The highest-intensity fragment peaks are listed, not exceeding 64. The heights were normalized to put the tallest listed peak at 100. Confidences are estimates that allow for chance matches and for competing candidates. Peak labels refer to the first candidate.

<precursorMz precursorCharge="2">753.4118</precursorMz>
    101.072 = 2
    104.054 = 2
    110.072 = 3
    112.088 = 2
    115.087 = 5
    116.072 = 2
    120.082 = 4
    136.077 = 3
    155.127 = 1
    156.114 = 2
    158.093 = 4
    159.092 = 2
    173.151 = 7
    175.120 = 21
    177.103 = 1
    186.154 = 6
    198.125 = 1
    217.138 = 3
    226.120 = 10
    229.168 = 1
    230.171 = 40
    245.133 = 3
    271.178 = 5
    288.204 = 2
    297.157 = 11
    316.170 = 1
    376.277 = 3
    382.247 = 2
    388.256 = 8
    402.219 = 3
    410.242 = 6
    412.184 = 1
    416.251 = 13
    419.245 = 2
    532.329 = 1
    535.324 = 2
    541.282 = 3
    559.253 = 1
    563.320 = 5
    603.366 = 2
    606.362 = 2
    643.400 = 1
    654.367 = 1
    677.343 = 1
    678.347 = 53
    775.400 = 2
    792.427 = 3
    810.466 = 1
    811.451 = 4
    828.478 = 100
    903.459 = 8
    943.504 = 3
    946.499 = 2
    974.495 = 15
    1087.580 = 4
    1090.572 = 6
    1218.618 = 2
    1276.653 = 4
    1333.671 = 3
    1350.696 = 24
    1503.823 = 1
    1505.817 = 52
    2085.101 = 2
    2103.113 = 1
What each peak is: 175.120 is y1 +R, 288.204 is y2 +L, 419.245 is y3 +M, 532.329 is y4 +I, 603.366 is y5 +A, 828.478 is y7 +PQ, 943.504 is y8 +D, 1090.572 is y9 +F, 416.251 is b1 +[+229.1629]-W, 563.320 is b2 +F, 678.347 is b3 +D, 775.400 is b4 +P, 903.459 is b5 +Q, 974.495 is b6 +A, 1087.580 is b7 +I, 1218.618 is b8 +M, 158.093 is y1-NH3, 271.178 is y2-NH3, 402.219 is y3-NH3, 811.451 is y7-NH3, 388.256 is a1, 535.324 is a2, 946.499 is a6, 1505.817 is parent, 198.125 is int(PQ-CO), 217.138 is int(IM-CO), 226.120 is int(PQ), 245.133 is int(IM), 297.157 is int(PQA), 316.170 is int(AIM), 410.242 is int(PQAI), 412.184 is int(DPQA), 541.282 is int(PQAIM), 654.367 is int(PQAIML), 101.072 is immonium Q, 104.054 is immonium M, 112.088 is immonium R-NH3, 120.082 is immonium F, 159.092 is immonium W, 230.171 is tag ion
Peptide call: [+229.1629]-WFDPQAIMLR (confident)
Modifications: a TMT 6/10/11-plex tag on the N-terminus
Calculated mass: 1504.8063 Da
Explained intensity: 84%
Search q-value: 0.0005
Protein: Argininosuccinate synthase (argG, Q0JY61)
Position in protein: 336-345
Species: Cupriavidus necator
Neutral mass: 1504.809 Da
Order not fixed by the main ion series: none

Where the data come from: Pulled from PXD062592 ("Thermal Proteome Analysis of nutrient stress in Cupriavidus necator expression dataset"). Species: Cupriavidus necator H16. Enzyme used for proteolysis: trypsin. Spectrometer: Q Exactive. Fragment peaks have been charge-reduced to 1+ wherever their charge could be determined.